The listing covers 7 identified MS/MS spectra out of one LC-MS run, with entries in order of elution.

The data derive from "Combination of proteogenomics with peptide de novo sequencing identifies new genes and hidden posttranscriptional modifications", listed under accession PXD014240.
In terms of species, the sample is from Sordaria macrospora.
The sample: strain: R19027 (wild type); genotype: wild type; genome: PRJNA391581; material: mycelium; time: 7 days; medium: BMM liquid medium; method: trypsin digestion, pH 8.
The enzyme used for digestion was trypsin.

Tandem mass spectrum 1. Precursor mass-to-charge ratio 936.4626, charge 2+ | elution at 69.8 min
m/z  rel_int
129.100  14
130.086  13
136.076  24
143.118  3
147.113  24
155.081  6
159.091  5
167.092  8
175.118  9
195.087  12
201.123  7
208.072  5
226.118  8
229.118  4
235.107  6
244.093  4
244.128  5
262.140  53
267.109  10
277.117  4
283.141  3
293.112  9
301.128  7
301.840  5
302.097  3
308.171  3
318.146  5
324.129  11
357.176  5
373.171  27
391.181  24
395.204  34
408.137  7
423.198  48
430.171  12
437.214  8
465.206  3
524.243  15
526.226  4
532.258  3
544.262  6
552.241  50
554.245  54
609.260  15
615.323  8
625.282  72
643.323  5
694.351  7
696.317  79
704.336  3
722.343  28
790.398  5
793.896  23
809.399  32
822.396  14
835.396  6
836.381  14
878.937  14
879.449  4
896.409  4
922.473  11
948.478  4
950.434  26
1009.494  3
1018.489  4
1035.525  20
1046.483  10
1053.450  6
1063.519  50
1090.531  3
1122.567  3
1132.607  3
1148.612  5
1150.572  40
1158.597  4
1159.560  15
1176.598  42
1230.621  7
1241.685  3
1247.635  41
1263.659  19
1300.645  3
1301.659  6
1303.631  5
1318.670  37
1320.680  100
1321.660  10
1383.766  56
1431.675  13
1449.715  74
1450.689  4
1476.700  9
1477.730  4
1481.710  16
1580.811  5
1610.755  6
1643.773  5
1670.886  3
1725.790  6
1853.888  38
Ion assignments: y12 (1320.680) | y6 (696.317) | y13 (1449.715) | y5 (625.282) | y4 (554.245) | y2 (262.140) | b10 (1063.519) | b5 (552.241) | b4 (423.198) | b11 (1176.598) | b12 (1247.635) | y10 (1150.572) | b13 (1318.670) | a4 (395.204) | y7 (809.399) | b7 (722.343) | y3-H2O (373.171) | b9 (950.434) | y3 (391.181) | y1 (147.113) | Imm-Y (136.076) | y14 2+ (793.896) | a10 (1035.525) | y11 (1263.659) | b14 (1481.710) | b6 (609.260) | a5 (524.243) | b11-NH3 (1159.560) | y1-H2O (129.100) | y15 2+ (822.396) | b8 (836.381) | y16 2+ (878.937) | y1-NH3 (130.086) | internal-GH (195.087) | internal-GHE (324.129) | y8 (922.473) | b10-NH3 (1046.483) | internal-HE (267.109) | internal-YE (293.112) | internal-GH-CO (167.092) | b12-H2O 2+ (615.323) | internal-LGHE (437.214) | a2 (201.123) | a7 (694.351) | b12-NH3 (1230.621) | internal-YED (408.137) | b16 (1725.790) | b15 (1610.755) | internal-AY (235.107) | b13-NH3 (1301.659) | y2-H2O (244.128) | y12-NH3 (1303.631) | y15 (1643.773) | b11-H2O (1158.597) | b2 (229.118) | b13-H2O (1300.645) | b10 2+ (532.258) | b7-H2O (704.336) | internal-LGH (308.171)
Suggested sequence: DLGHEGLNNLLAAYEDK, secure, 99%

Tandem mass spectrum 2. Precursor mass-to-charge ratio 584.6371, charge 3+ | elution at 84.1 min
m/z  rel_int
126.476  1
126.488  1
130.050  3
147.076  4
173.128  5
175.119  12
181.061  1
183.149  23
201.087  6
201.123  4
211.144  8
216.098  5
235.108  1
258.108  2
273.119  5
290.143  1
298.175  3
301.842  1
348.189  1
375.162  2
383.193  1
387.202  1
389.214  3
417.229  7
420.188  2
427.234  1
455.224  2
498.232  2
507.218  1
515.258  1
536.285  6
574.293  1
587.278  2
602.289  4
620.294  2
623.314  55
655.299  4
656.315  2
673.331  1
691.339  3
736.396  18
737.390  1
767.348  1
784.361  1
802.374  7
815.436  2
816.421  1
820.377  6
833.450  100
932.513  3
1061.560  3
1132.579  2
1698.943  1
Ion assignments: y7 (833.450) | y5 (623.314) | internal-PI-CO (183.149) | y6 (736.396) | y1 (175.119) | internal-PI (211.144) | y7 2+ (417.229) | b8-H2O (802.374) | y4 (536.285) | internal-AE (201.087) | b8 (820.377) | internal-SI-CO (173.128) | b2 (216.098) | b3 (273.119) | b6-H2O (602.289) | internal-SI (201.123) | y8 (932.513) | y3 (389.214) | y9 (1061.560) | b7 (691.339) | internal-PIS (298.175) | b4 (420.188) | y7-H2O (815.436) | y7-NH3 (816.421) | b5 (507.218) | y2 (290.143) | b7-H2O (673.331) | internal-FS (235.108) | internal-FSI (348.189)
Suggested sequence: SQGFSIAEVPISFVDR, secure, 99%

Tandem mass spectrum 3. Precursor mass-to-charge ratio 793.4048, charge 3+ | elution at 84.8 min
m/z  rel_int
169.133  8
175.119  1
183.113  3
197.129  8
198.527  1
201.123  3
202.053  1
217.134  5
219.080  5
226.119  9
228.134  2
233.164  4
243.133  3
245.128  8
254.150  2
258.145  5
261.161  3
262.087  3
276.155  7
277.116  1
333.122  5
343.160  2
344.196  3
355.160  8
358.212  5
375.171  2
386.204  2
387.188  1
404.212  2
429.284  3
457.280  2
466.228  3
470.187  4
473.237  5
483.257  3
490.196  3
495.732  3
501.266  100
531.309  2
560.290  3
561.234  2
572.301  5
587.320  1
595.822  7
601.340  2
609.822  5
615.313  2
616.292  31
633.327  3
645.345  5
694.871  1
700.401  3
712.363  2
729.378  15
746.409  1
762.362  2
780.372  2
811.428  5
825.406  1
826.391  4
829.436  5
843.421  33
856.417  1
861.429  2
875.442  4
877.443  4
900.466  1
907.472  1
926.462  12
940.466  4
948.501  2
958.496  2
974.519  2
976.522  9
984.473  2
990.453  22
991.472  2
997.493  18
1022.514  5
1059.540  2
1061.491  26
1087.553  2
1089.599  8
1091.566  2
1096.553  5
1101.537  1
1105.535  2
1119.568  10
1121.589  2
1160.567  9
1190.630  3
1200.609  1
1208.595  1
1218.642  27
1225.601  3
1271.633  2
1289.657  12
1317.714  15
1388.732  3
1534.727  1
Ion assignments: y4 (501.266) | y7 (843.421) | y5 (616.292) | b10 (1218.642) | y9 (1061.491) | y8 (990.453) | y9-CH4SO (997.493) | b11 (1317.714) | y6 (729.378) | y8-CH4SO (926.462) | y10 (1160.567) | b8 (976.522) | internal-PQ (226.119) | b2 (197.129) | a2 (169.133) | b9 (1089.599) | internal-PQE (355.160) | internal-PF (245.128) | y2 (276.155) | internal-PF-CO (217.134) | internal-PFLD (473.237) | b7 (829.436) | internal-PFL (358.212) | b10 2+ (609.822) | internal-AM(ox)N (333.122) | b5 (572.301) | y2-H2O (258.145) | b7-H2O (811.428) | internal-AM(ox) (219.080) | y7-NH3 (826.391) | internal-FL-CO (233.164) | internal-DPQE (470.187) | b12 (1388.732) | b3 (344.196) | internal-LE (243.133) | internal-FL (261.161) | y4-H2O (483.257) | internal-M(ox)N (262.087) | y8 2+ (495.732) | b6 (700.401) | internal-M(ox)NID (490.196) | a4 (429.284) | y11-CH4SO (1225.601) | y3 (404.212) | b8-H2O (958.496) | y3-H2O (386.204) | b4 (457.280) | y6-NH3 (712.363) | internal-M(ox)NI (375.171) | internal-NID (343.160) | internal-NI (228.134) | b10-H2O (1200.609) | b12 2+ (694.871) | y3-NH3 (387.188) | b14 2+ (825.406) | internal-EF (277.116)
Suggested sequence: VPFLDKEFLEVAM(ox)NIDPQEK, secure, 99%

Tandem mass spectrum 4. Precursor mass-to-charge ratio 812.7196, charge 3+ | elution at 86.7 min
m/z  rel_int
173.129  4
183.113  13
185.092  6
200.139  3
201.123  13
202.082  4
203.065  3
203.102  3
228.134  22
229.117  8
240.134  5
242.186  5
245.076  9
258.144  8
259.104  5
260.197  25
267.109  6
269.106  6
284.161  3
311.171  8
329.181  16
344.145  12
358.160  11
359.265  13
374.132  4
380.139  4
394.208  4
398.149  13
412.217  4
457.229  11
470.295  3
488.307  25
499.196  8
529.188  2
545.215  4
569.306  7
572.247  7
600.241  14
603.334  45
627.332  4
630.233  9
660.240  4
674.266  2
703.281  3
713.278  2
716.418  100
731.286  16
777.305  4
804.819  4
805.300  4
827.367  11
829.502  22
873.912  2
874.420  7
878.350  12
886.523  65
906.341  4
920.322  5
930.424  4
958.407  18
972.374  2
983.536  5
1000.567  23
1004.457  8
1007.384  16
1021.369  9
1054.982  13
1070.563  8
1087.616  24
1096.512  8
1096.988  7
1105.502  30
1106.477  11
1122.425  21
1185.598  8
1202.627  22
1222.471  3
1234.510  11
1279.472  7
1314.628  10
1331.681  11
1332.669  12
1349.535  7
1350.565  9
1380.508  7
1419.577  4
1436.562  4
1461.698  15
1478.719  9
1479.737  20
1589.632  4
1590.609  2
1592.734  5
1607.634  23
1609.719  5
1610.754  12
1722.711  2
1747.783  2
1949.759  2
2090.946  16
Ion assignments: y6 (716.418) | y8 (886.523) | y5 (603.334) | y2 (260.197) | y4 (488.307) | y10 (1087.616) | y9 (1000.567) | b15 (1607.634) | y11 (1202.627) | b3 (228.134) | y7 (829.502) | b9 (958.407) | y18-NH3 (2090.946) | b4 (329.181) | y13-NH3 (1461.698) | internal-VT (201.123) | internal-VT-H2O (183.113) | y3 (359.265) | internal-MEH (398.149) | internal-DEV (344.145) | b8 (827.367) | internal-LDEV (457.229) | internal-LDE (358.160) | y12 (1331.681) | b11 (1234.510) | y12-NH3 (1314.628) | internal-ED (245.076) | y13 (1478.719) | b4-H2O (311.171) | y19-NH3 2+ (1096.512) | y11-NH3 (1185.598) | y10-NH3 (1070.563) | internal-TMEH (499.196) | internal-LD (229.117) | internal-GVT (258.144) | b12 (1349.535) | internal-EH (267.109) | internal-TT-H2O (185.092) | internal-HM (269.106) | y14-NH3 (1592.734) | internal-GVT-H2O (240.134) | y2-H2O (242.186) | y9-NH3 (983.536) | internal-SNG (259.104) | internal-EHMF (545.215) | internal-VT-CO (173.129) | b13 (1436.562) | internal-SN (202.082) | b15-H2O (1589.632) | internal-MEH-H2O (380.139) | internal-DSNG (374.132) | b5-H2O (412.217) | a3 (200.139) | internal-DS (203.065) | internal-TT (203.102) | y4-H2O (470.295) | y15 2+ (873.912) | internal-MEHM (529.188) | b15-NH3 (1590.609)
Suggested sequence: AGVTTMEHMFEDSNGLLDEVLK, secure, 99%

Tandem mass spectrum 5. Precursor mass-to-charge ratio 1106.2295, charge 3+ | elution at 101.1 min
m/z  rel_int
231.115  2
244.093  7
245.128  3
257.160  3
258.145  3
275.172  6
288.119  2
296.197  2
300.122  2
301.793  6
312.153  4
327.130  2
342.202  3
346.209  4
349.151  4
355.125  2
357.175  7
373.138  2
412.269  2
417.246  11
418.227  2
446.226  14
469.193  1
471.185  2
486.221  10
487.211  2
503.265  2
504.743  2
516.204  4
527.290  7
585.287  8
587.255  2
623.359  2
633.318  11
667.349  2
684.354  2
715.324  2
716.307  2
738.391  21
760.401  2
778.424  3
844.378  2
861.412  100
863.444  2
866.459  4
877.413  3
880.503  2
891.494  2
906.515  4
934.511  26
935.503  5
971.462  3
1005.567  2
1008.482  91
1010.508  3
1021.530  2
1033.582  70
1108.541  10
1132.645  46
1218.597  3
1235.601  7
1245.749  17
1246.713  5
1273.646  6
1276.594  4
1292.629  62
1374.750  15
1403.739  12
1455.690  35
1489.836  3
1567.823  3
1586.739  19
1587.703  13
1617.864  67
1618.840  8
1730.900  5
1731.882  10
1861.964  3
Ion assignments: y8 (861.412) | y9 (1008.482) | b10 (1033.582) | b15 (1617.864) | y12 (1292.629) | b11 (1132.645) | y13 (1455.690) | b9 (934.511) | b7 (738.391) | y14 (1586.739) | b12 (1245.749) | b13 (1374.750) | y6 (633.318) | y4 (417.246) | internal-LENE (486.221) | internal-LEN (357.175) | b5 (527.290) | y11 (1235.601) | internal-EN (244.093) | y2 (275.172) | a9 (906.515) | internal-YGQ (349.151) | y3 (346.209) | y2-NH3 (258.145) | y11-NH3 (1218.597) | b17 (1861.964) | y2-H2O (257.160) | internal-FP (245.128) | internal-VLE (342.202) | y8-NH3 (844.378) | internal-ENE (373.138) | internal-DPN (327.130) | b12 2+ (623.359) | b8 2+ (418.227) | internal-PVV (296.197) | internal-ENE-H2O (355.125) | y9 2+ (504.743) | b4 (412.269) | internal-SEA (288.119)
Suggested sequence: AAIRDPNPVVVLENELMYGQVFPMSEAAQK, secure, 99%

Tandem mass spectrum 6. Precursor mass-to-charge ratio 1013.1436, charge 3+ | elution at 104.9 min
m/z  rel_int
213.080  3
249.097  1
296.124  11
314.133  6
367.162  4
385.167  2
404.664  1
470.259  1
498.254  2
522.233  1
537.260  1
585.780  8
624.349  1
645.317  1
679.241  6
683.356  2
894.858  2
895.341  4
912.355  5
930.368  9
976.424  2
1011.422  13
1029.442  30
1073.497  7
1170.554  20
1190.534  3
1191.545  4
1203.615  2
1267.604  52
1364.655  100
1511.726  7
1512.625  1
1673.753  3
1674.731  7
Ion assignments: y12 (1364.655) | y11 (1267.604) | b8 (1029.442) | y10 (1170.554) | b8-H2O (1011.422) | internal-PDT-H2O (296.124) | b7 (930.368) | y10 2+ (585.780) | y9 (1073.497) | y13 (1511.726) | internal-PDT (314.133) | b5-NH3 (679.241) | b7-H2O (912.355) | b14 (1673.753) | internal-PDTA (385.167) | internal-PDTAL (498.254) | y9 2+ (537.260) | b2-NH3 (249.097)
Suggested sequence: QHDWESFVPDTALFPPPPAFFTGYDR, probable, 90%

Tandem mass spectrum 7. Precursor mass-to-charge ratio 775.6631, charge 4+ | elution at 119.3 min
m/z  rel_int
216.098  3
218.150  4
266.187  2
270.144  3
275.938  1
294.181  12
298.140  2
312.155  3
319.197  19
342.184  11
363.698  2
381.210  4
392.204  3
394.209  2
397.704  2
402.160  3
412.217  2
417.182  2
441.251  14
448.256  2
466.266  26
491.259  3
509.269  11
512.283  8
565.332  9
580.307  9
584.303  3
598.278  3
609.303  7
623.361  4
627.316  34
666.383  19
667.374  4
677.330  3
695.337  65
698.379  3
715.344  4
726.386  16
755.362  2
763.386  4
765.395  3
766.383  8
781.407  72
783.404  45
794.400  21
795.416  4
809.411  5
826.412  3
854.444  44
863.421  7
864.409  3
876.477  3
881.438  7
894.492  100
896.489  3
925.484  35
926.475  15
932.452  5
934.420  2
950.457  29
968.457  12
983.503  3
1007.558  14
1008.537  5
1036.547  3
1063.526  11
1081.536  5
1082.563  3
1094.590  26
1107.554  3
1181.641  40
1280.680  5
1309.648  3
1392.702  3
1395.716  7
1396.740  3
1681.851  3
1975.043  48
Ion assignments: y8 (894.492) | y7 (781.407) | y19 (1975.043) | y11 (1181.641) | internal-PIMVAD (627.316) | y4 (466.266) | y3 (319.197) | y6 (666.383) | internal-VPIM (441.251) | internal-PPV (294.181) | internal-PPVSQ (509.269) | internal-PIM (342.184) | internal-PPVSQA (580.307) | y5 (565.332) | y13 (1395.716) | b8-H2O (809.411) | internal-PPVS (381.210) | b6-H2O (623.361) | y7-H2O (763.386) | y2 (218.150) | b11-H2O (1036.547) | y8-H2O (876.477) | y13 2+ (698.379) | internal-SQAD (402.160) | y16 (1681.851) | internal-SQ (216.098) | y4-H2O (448.256) | internal-MVAD (417.182) | internal-PVSQ (412.217)
Suggested sequence: TVPIMVADVGAAPPVSQADVSSILDTVFTAK, probable, 90%